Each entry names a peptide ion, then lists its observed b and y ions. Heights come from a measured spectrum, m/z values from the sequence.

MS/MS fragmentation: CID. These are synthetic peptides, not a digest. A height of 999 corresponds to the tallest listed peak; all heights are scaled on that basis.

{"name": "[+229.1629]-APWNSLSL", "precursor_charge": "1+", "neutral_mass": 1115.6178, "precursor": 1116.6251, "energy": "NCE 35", "masses": [398.260, 533.293, 584.339, 698.382, 785.414, 816.425, 898.498, 985.530], "heights": [190, 20, 130, 539, 559, 769, 999, 859], "annotation": ["b2+", "y5+", "b3+", "b4+", "b5+", "y7+", "b6+", "b7+"]}

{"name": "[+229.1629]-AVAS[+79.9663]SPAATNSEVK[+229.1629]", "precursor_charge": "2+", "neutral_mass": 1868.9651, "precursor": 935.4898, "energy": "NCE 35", "masses": [301.207, 376.276, 400.276, 471.313, 475.344, 489.277, 524.795, 573.322, 604.387, 616.838, 638.311, 691.419, 700.337, 725.343, 735.856, 785.390, 805.462, 822.396, 893.433, 906.509, 964.470, 977.547, 1048.584, 1065.518, 1145.636, 1179.561, 1232.668, 1266.593, 1395.635, 1399.667, 1470.704, 1494.704, 1569.772], "heights": [200, 649, 250, 380, 290, 60, 40, 80, 160, 80, 60, 230, 130, 300, 110, 140, 260, 669, 569, 999, 230, 230, 170, 60, 739, 130, 689, 60, 110, 130, 150, 200, 90], "annotation": ["b1+", "y1+", "b2+", "b3+", "y2+", "y7++", "y8++", "y9++", "y3+", "y10++", "b4+", "y4+", "y11++", "b5+", "y12++", "y13++", "y5+", "b6+", "b7+", "y6+", "b8+", "y7+", "y8+", "b9+", "y9+", "b10+", "y10+", "b11+", "b12+", "y11+", "y12+", "b13+", "y13+"]}

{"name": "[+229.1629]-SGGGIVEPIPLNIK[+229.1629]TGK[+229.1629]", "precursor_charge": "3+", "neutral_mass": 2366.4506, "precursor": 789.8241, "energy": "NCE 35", "masses": [317.202, 376.276, 431.245, 433.297, 446.305, 488.267, 502.847, 534.345, 559.869, 601.351, 616.411, 664.937, 700.419, 721.479, 770.005, 829.462, 834.527, 884.061, 891.603, 917.564, 926.514, 940.603, 968.088, 969.114, 996.598, 997.624, 1004.687, 1026.135, 1039.599, 1118.730, 1231.814, 1249.735, 1328.867, 1363.778, 1476.862, 1539.003], "heights": [20, 50, 30, 60, 40, 70, 70, 140, 120, 240, 20, 999, 220, 30, 609, 420, 100, 120, 120, 190, 60, 30, 60, 30, 40, 50, 70, 30, 290, 50, 20, 10, 220, 30, 10, 40], "annotation": ["b1+", "y1+", "b3+", "y2+", "y4++", "b4+", "y5++", "y3+", "y6++", "b5+", "y7++", "y8++", "b6+", "y9++", "y10++", "b7+", "y11++", "y12++", "y4+", "b14++", "b8+", "y13++", "b15++", "y14++", "b16++", "y15++", "y5+", "y16++", "b9+", "y6+", "y7+", "b11+", "y8+", "b12+", "b13+", "y10+"]}

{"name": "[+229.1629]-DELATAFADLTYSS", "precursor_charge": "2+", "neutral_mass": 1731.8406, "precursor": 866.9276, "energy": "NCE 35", "masses": [356.145, 457.193, 570.277, 587.324, 658.361, 685.304, 756.341, 759.409, 830.446, 903.409, 974.447, 977.514, 1048.551, 1075.494, 1146.531, 1163.578, 1276.662, 1377.710], "heights": [154, 154, 77, 231, 461, 231, 461, 384, 999, 538, 154, 768, 615, 154, 77, 461, 692, 461], "annotation": ["y3+", "y4+", "y5+", "b3+", "b4+", "y6+", "y7+", "b5+", "b6+", "y8+", "y9+", "b7+", "b8+", "y10+", "y11+", "b9+", "b10+", "b11+"]}

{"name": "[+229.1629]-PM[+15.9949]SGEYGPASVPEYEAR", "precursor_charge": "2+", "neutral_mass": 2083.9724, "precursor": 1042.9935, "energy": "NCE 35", "masses": [538.262, 747.354, 764.357, 910.418, 967.439, 1118.548, 1175.569, 1321.630, 1338.632], "heights": [200, 400, 999, 200, 200, 200, 400, 400, 599], "annotation": ["y4+", "b5+", "y6+", "b6+", "b7+", "y10+", "y11+", "b11+", "y12+"]}

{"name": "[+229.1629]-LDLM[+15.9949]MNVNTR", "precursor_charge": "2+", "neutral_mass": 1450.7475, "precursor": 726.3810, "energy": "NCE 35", "masses": [276.167, 343.254, 390.210, 458.281, 489.278, 555.258, 571.365, 603.321, 718.401, 849.441, 881.397, 963.484, 994.481, 1062.552, 1109.508, 1176.595, 1277.643], "heights": [20, 190, 40, 999, 70, 20, 180, 130, 220, 90, 100, 70, 400, 120, 130, 40, 50], "annotation": ["y2+", "b1+", "y3+", "b2+", "y4+", "y9++", "b3+", "y5+", "b4+", "b5+", "y7+", "b6+", "y8+", "b7+", "y9+", "b8+", "b9+"]}

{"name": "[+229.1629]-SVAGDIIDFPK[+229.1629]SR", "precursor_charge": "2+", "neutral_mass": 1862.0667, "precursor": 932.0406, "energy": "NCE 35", "masses": [317.202, 416.271, 487.308, 544.329, 602.866, 659.356, 660.380, 688.890, 716.462, 724.409, 772.440, 773.943, 801.469, 844.985, 863.530, 885.524, 978.557, 1000.551, 1091.641, 1147.620, 1204.725, 1319.752, 1376.774, 1447.811, 1546.879, 1601.930, 1688.962], "heights": [90, 60, 50, 30, 50, 390, 110, 20, 100, 10, 100, 50, 30, 130, 999, 70, 70, 739, 60, 50, 220, 10, 60, 70, 20, 10, 20], "annotation": ["b1+", "b2+", "b3+", "b4+", "y8++", "b5+", "y9++", "y10++", "y4+", "y11++", "b6+", "y12++", "b11++", "b12++", "y5+", "b7+", "y6+", "b8+", "y7+", "b9+", "y8+", "y9+", "y10+", "y11+", "y12+", "b11+", "b12+"]}

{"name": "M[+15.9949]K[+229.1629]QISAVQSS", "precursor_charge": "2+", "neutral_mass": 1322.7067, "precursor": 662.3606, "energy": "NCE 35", "masses": [321.140, 417.241, 420.209, 452.760, 491.246, 502.294, 505.301, 566.323, 578.278, 588.843, 609.839, 633.359, 691.362, 746.443, 819.421, 833.475, 904.512, 1003.581, 1131.639], "heights": [90, 10, 40, 120, 20, 420, 40, 999, 150, 40, 649, 90, 40, 150, 30, 100, 150, 480, 20], "annotation": ["y3+", "b5++", "y4+", "b6++", "y5+", "b7++", "b2+", "b8++", "y6+", "y9++", "b9++", "b3+", "y7+", "b4+", "y8+", "b5+", "b6+", "b7+", "b8+"]}

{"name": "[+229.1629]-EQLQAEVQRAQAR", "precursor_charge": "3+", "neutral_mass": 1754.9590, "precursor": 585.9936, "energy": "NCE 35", "masses": [175.119, 246.156, 359.213, 365.209, 374.215, 414.744, 445.252, 479.265, 487.271, 514.783, 578.813, 600.355, 601.353, 635.355, 656.365, 691.883, 699.384, 728.414, 729.411, 755.912, 791.431, 799.451, 828.480, 928.494, 1027.562, 1028.560, 1155.621], "heights": [70, 50, 140, 100, 70, 999, 280, 40, 549, 110, 80, 310, 130, 60, 220, 170, 420, 310, 150, 719, 679, 999, 20, 480, 60, 40, 30], "annotation": ["y1+", "y2+", "b1+", "y6++", "y3+", "y7++", "y4+", "y8++", "b2+", "y9++", "y10++", "b3+", "y5+", "y11++", "b9++", "b10++", "y12++", "b4+", "y6+", "b11++", "b12++", "b5+", "y7+", "b6+", "b7+", "y9+", "b8+"]}

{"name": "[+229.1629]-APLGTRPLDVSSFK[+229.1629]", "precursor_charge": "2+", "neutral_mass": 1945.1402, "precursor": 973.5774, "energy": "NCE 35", "masses": [301.207, 376.276, 398.260, 511.344, 523.344, 568.366, 575.843, 610.376, 625.377, 639.374, 669.413, 697.408, 712.409, 718.409, 785.943, 796.477, 823.477, 825.514, 911.504, 922.567, 1024.588, 1035.651, 1121.640, 1150.678, 1249.747, 1277.741, 1336.779, 1423.811, 1435.811, 1570.879, 1645.948], "heights": [40, 90, 20, 20, 30, 20, 60, 50, 10, 10, 20, 90, 10, 20, 40, 879, 280, 120, 80, 10, 10, 30, 160, 999, 50, 20, 20, 30, 30, 80, 160], "annotation": ["b1+", "y1+", "b2+", "b3+", "y2+", "b4+", "b9++", "y3+", "b10++", "y9++", "b5+", "y4+", "b12++", "y11++", "b13++", "y5+", "y13++", "b6+", "y6+", "b7+", "y7+", "b8+", "y8+", "b9+", "b10+", "y9+", "b11+", "b12+", "y11+", "b13+", "y13+"]}

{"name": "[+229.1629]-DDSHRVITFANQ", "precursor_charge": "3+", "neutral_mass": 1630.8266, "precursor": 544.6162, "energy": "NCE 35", "masses": [261.119, 332.156, 420.712, 460.224, 470.246, 479.225, 526.788, 577.312, 580.273, 586.812, 650.846, 686.365, 743.386], "heights": [50, 20, 20, 80, 20, 20, 160, 110, 40, 40, 340, 849, 999], "annotation": ["y2+", "y3+", "b5++", "b2+", "b6++", "y4+", "b7++", "b8++", "y5+", "y10++", "b9++", "b10++", "b11++"]}

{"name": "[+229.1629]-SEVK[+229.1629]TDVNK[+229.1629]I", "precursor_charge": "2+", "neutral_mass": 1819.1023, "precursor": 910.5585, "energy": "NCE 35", "masses": [317.202, 446.245, 489.360, 545.313, 559.827, 603.403, 609.361, 638.405, 666.382, 687.940, 702.471, 752.461, 817.498, 845.011, 902.571, 918.546, 1003.619, 1118.646, 1217.714, 1275.804, 1331.757, 1374.872, 1503.915], "heights": [20, 140, 100, 70, 160, 130, 10, 70, 50, 290, 819, 90, 130, 490, 190, 140, 60, 999, 110, 130, 110, 90, 30], "annotation": ["b1+", "b2+", "y2+", "b3+", "b6++", "y3+", "b7++", "y7++", "b8++", "y8++", "y4+", "y9++", "y5+", "b9++", "b4+", "y6+", "b5+", "b6+", "b7+", "y7+", "b8+", "y8+", "y9+"]}